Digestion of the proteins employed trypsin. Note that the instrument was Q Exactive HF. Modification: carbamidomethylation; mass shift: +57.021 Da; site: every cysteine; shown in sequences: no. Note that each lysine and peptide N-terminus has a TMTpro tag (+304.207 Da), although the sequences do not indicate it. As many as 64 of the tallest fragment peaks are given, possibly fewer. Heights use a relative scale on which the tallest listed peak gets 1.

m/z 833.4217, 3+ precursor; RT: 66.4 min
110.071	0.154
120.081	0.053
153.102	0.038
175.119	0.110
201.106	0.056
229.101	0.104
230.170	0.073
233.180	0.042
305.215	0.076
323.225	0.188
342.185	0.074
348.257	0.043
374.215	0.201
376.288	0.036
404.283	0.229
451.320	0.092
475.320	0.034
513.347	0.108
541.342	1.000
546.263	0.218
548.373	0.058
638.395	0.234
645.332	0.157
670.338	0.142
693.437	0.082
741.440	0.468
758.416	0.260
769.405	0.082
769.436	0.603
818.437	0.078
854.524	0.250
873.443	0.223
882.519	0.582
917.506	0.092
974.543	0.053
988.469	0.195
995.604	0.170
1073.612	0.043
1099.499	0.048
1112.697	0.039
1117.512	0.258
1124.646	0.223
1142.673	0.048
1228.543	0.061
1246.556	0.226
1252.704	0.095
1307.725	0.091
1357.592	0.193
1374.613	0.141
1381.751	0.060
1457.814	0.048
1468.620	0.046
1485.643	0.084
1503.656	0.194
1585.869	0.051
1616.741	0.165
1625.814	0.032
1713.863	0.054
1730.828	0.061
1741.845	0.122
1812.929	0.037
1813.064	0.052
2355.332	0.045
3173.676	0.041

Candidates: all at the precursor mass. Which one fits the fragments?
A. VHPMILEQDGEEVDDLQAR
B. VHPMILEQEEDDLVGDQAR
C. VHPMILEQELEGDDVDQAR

Answer: B

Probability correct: 0.99
Explained peaks: {"541.342": "b2", "769.436": "b4", "882.519": "b5", "741.440": "a4", "758.416": "y7", "1117.512": "y10", "854.524": "a5", "638.395": "b3", "404.283": "b1", "1246.556": "y11", "1124.646": "b7", "873.443": "y8", "546.263": "y5", "374.215": "y3", "988.469": "y9", "1503.656": "y13", "1357.592": "y12-17", "995.604": "b6", "1616.741": "y14", "645.332": "y6", "110.071": "H immonium", "1374.613": "y12", "175.119": "y1", "513.347": "a2", "229.101": "int PM", "1252.704": "b8", "1485.643": "y13-18", "305.215": "intact tag", "342.185": "int PMI", "1228.543": "y11-18", "1381.751": "b9", "201.106": "int PM-28", "1099.499": "y10-18", "376.288": "a1", "1625.814": "b11"}